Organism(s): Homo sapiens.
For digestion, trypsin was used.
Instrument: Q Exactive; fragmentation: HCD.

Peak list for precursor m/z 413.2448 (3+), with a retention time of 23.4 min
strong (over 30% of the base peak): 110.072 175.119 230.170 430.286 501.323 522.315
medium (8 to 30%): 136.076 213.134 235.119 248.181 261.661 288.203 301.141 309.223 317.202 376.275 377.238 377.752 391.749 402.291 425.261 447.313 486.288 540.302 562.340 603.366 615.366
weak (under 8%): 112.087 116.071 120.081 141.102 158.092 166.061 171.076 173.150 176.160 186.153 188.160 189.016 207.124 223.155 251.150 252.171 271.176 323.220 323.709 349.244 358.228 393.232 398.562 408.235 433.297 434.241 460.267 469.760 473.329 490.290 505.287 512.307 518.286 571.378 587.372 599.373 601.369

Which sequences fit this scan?
[+229.1629]-SLANTPHLR
How sure: 99%

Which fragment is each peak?
110.072 immonium H, 112.087 immonium R-NH3, 158.092 y1-NH3, 175.119 y1, 207.124 PH-CO internal, 213.134 y3^2, 223.155 HL-CO internal, 230.170 cleaved tag, 235.119 PH internal, 251.150 HL internal, 261.661 y4^2, 271.176 y2-NH3, 288.203 y2, 317.202 b1, 402.291 a2, 408.235 y3-NH3, 425.261 y3, 430.286 b2, 473.329 a3, 501.323 b3, 505.287 y4-NH3, 522.315 y4, 587.372 a4, 615.366 b4

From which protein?
Decorin (DCN, P07585), residues 264 to 272.

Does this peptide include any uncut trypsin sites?
None present.

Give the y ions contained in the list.
y1, y2, y3 and y4.

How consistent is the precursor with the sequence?
The error is -1.3 ppm, given a calculated m/z of 413.2453.